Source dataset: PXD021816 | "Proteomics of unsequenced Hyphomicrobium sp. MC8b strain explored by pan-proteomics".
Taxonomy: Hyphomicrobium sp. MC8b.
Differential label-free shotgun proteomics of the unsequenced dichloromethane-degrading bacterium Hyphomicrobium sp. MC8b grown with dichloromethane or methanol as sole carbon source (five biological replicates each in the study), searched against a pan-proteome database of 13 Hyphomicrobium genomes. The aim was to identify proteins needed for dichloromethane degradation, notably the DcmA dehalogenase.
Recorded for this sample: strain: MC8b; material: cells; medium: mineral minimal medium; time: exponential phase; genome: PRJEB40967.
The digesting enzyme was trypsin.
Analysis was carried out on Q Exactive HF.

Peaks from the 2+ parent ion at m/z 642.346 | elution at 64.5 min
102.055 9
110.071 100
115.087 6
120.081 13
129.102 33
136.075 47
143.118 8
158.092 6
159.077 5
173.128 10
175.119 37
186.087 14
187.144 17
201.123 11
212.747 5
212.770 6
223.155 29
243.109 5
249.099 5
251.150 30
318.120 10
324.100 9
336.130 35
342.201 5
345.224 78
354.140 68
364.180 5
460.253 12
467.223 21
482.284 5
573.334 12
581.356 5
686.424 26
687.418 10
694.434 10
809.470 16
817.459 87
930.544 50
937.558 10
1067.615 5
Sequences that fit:
1) SEHLMLLDLGR: 99%
Share of listed intensity explained: 69%
Cleavages seen: 7 of 10
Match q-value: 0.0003
Observed mass: 1282.677 Da
Residues whose order the peaks leave open: S1-H3, L9-G10
Ions assigned: imm E = 102.06, imm H = 110.07, y(1)-NH3 = 158.09, y(1) = 175.12, internal HL-CO = 223.16, internal HL = 251.15, b(3)-H2O = 336.13, internal LLD = 342.20, y(3) = 345.22, b(3) = 354.14, y(4) = 460.25, b(4) = 467.22, y(5) = 573.33, y(6) = 686.42, y(7) = 817.46, y(8) = 930.54